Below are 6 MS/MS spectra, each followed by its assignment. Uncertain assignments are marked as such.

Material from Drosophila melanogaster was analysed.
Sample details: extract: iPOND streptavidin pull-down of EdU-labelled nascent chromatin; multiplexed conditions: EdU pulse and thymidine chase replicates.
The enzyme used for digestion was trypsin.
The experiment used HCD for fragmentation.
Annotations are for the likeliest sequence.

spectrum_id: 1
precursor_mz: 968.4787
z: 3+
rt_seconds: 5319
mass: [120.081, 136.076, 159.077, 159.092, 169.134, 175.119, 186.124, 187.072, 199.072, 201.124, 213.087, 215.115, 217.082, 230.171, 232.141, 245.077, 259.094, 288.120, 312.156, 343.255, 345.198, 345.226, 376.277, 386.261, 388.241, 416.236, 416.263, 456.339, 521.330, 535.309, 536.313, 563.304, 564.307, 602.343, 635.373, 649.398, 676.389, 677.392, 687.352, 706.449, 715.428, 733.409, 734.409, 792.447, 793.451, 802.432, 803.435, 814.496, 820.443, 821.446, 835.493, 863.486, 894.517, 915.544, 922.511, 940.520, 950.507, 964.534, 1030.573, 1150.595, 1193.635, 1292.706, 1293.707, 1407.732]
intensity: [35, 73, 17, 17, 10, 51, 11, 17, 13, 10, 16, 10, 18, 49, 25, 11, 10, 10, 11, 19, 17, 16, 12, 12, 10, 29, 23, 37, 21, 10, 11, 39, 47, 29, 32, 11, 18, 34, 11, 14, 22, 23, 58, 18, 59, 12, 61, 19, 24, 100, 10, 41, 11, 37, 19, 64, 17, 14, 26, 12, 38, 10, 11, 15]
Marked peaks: y1 = 175.12 | b1 = 343.26 | b2 = 456.34 | b6 = 894.52 | imm. F = 120.08 | cleaved tag = 230.17
Assignment: [+229.1629]-LIPPDEITN[+0.9840]C[+57.0215]GPVDIC[+57.0215]IDEFSLR (35%)
Observed mass: 2902.414 Da

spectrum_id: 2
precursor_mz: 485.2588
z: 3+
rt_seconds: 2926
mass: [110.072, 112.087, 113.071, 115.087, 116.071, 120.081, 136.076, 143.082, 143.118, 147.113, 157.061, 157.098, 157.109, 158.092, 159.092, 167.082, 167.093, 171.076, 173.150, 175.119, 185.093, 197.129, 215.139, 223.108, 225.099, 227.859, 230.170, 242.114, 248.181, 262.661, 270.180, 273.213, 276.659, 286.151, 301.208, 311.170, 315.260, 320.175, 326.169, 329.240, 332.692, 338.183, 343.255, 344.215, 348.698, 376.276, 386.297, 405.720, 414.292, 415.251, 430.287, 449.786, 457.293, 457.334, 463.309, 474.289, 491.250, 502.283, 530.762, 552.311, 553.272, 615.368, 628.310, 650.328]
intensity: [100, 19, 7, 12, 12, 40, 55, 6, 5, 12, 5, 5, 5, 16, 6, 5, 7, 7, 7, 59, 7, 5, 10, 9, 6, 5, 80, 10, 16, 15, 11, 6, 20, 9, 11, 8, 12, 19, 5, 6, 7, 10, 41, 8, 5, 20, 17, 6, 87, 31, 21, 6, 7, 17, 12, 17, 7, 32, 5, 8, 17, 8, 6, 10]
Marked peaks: y1 = 175.12 | y4 = 553.27 | y5 = 650.33 | b1 = 301.21 | b2 = 415.25 | b3 = 502.28 | b4 = 615.37 | y1-H2O = 157.11 | y1-NH3 = 158.09 | y2-NH3 = 286.15 | a1 = 273.21 | a3 = 474.29 | imm. R-NH3 = 112.09 | imm. Y = 136.08 | cleaved tag = 230.17
Assignment: [+229.1629]-ANSLTSPSYQR with an M+1 precursor (99%)
Calculated monoisotopic mass: 1451.7571 Da; Backbone bonds with an ion: 7 of 10; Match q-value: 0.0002; Observed mass: 1452.755 Da (M+1 peak)

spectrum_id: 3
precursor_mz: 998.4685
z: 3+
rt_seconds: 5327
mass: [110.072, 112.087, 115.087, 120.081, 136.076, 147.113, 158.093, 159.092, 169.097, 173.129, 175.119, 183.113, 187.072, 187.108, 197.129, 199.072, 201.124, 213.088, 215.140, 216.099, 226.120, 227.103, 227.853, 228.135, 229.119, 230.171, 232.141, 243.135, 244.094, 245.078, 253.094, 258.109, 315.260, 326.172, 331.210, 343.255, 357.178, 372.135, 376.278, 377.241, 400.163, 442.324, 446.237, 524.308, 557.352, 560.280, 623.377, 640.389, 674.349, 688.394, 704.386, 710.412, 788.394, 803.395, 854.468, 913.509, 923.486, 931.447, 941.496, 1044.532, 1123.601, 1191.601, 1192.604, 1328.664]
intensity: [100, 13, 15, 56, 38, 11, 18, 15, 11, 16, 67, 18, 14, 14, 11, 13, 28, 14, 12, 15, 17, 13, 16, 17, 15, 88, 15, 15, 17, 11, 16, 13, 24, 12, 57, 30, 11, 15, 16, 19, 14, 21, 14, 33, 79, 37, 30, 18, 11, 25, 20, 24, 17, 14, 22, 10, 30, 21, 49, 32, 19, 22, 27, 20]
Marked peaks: y1 = 175.12 | y2 = 232.14 | y3 = 331.21 | y4 = 446.24 | y6 = 674.35 | y7 = 803.40 | y8 = 931.45 | y9 = 1044.53 | y10 = 1191.60 | y11 = 1328.66 | b1 = 343.26 | b2 = 442.32 | b3 = 557.35 | b4 = 704.39 | y1-NH3 = 158.09 | b4-CH4SO = 640.39 | a1 = 315.26 | EV-CO internal = 201.12 | NE-CO internal = 216.10 | EV internal = 229.12 | NE internal = 244.09 | ED internal = 245.08 | DH internal = 253.09 | QE internal = 258.11 | QEV internal = 357.18 | PC[+57.0215]N internal = 372.14 | DHF internal = 400.16 | imm. H = 110.07 | imm. R-NH3 = 112.09 | imm. F = 120.08 | cleaved tag = 230.17 | y10 isotope = 1192.60
Assignment: [+229.1629]-IVDM[+15.9949]PC[+57.0215]NEMNVDHFIQEVEDVGR with an M+2 precursor (50%); alternatively [+229.1629]-IVDMPC[+57.0215]NEM[+15.9949]NVDHFIQEVEDVGR with an M+2 precursor (45%)
The fragments leave the site open.
Observed mass: 2992.384 Da (M+2 peak)

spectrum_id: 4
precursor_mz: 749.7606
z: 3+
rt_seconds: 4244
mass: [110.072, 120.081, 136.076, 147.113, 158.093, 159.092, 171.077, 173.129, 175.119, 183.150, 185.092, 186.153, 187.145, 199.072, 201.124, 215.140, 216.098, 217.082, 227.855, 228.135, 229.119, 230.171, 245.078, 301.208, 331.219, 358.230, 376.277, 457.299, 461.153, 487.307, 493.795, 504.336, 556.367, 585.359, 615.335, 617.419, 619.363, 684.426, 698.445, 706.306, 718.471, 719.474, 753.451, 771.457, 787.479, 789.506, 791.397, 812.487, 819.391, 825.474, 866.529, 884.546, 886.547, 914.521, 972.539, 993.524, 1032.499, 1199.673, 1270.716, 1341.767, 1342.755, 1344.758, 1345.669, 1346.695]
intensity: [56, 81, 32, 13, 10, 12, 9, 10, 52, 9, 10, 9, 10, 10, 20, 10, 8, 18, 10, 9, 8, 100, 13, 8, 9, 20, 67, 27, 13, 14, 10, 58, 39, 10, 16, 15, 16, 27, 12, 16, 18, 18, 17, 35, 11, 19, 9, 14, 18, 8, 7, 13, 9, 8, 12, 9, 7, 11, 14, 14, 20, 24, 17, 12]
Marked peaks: y1 = 376.28 | y2 = 504.34 | y3 = 617.42 | y4 = 718.47 | y5 = 789.51 | b1 = 358.23 | b2 = 457.30 | b3 = 556.37 | b4 = 684.43 | b5 = 771.46 | b6 = 884.55 | y2-NH3 = 487.31 | b5-H2O = 753.45 | b6-H2O = 866.53 | TDED internal = 461.15 | cleaved tag = 230.17 | y4 isotope = 719.47
Assignment: [+229.1629]-QVVQSLTDEDIATIQK[+229.1629] with an M+1 precursor (99%)
Calculated monoisotopic mass: 2245.2571 Da; Backbone bonds with an ion: 11 of 15; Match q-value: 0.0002; Observed mass: 2246.260 Da (M+1 peak)

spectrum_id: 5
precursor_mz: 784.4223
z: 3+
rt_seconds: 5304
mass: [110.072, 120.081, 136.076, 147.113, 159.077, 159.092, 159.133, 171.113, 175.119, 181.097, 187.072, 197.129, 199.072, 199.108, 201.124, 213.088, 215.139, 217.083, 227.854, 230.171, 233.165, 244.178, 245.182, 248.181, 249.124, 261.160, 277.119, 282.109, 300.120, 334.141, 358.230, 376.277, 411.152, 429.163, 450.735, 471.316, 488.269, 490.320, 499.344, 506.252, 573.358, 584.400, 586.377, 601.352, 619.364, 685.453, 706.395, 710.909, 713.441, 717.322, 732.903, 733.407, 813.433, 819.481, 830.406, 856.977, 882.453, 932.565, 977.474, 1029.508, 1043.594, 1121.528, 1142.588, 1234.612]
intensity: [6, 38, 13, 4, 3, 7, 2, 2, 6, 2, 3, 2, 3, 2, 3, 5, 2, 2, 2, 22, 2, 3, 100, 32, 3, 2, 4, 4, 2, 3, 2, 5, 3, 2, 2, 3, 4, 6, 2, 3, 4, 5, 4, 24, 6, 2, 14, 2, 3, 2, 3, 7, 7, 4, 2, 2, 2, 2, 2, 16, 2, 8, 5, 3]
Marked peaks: y1 = 376.28 | y2 = 490.32 | y3 = 619.36 | y4 = 706.40 | y5 = 819.48 | y6 = 932.57 | b3 = 488.27 | b4 = 601.35 | b6 = 813.43 | b8 = 1029.51 | b9 = 1142.59 | y7-H2O = 1043.59 | b7-H2O = 882.45 | a4 = 573.36 | PDS-H2O internal = 282.11 | PDS internal = 300.12 | PDSE internal = 429.16 | imm. F = 120.08 | cleaved tag = 230.17
Assignment: [+229.1629]-GSNLPDSELFELISENK[+229.1629] with an M+1 precursor (99%)
Calculated monoisotopic mass: 2349.2470 Da; Backbone bonds with an ion: 11 of 16; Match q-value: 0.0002; Observed mass: 2350.245 Da (M+1 peak)

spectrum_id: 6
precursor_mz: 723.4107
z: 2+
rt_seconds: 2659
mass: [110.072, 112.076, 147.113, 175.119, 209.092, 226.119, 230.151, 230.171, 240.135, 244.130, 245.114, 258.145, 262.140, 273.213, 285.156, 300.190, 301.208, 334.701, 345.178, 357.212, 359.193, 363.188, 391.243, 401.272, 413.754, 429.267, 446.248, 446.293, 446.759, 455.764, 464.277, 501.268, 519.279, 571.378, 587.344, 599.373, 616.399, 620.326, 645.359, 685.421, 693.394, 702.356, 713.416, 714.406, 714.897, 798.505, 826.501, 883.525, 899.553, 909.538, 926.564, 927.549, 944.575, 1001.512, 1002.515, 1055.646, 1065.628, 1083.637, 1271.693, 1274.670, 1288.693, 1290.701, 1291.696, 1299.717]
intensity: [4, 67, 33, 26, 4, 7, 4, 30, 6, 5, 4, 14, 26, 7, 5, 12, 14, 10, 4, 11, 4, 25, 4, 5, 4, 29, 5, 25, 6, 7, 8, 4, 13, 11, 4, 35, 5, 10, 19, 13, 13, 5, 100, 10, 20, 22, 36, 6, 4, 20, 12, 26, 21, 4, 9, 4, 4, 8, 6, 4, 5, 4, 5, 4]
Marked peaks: y1 = 175.12 | b2 = 446.25 | b4 = 702.36 | b7 = 1001.51 | p-NH3 2+ = 714.41 | cleaved tag = 230.17 | b7 isotope = 1002.52
Assignment: [+229.1629]-SEQQVAEIRR with an M+1 precursor (35%)
Observed mass: 1444.807 Da (M+1 peak)